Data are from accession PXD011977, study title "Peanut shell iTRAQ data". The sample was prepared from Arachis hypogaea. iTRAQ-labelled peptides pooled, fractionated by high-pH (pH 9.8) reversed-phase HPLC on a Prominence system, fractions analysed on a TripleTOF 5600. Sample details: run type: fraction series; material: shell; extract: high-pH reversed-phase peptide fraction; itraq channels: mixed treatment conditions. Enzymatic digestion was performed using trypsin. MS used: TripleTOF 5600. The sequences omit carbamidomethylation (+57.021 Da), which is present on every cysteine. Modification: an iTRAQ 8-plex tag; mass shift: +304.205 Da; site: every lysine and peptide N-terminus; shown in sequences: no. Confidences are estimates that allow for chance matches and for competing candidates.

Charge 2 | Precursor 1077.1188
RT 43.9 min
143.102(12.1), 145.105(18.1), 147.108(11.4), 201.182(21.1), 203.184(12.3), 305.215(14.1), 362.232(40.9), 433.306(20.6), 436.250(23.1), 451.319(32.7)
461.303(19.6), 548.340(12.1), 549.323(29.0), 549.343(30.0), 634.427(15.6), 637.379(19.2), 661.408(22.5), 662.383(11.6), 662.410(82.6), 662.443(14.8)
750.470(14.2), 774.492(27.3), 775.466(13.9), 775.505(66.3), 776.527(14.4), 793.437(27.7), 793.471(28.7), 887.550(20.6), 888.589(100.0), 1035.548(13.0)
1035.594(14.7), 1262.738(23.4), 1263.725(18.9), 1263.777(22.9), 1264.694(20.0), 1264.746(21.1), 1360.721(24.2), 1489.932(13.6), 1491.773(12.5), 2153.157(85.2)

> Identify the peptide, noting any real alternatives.
  MLLMPVEPFEPNK, confident, 99%

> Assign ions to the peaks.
{"y1": 451.319, "y6": 1035.594, "y9": 1360.721, "b1": 436.250, "b2": 549.343, "b3": 662.410, "b4": 793.471, "b10": 1491.773, "y1-H2O": 433.306, "y2-NH3": 548.340, "b4-H2O": 775.466, "a3": 634.427}

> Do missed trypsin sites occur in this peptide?
No missed cleavages.

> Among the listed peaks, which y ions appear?
y1, y6 and y9.

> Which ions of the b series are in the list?
b1, b2, b3, b4 and b10.

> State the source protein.
SUMO-activating enzyme subunit (Ahy_B08g089835, A0A444XYY5), residues 516 to 528; the same sequence is also encoded elsewhere (other genes: 1).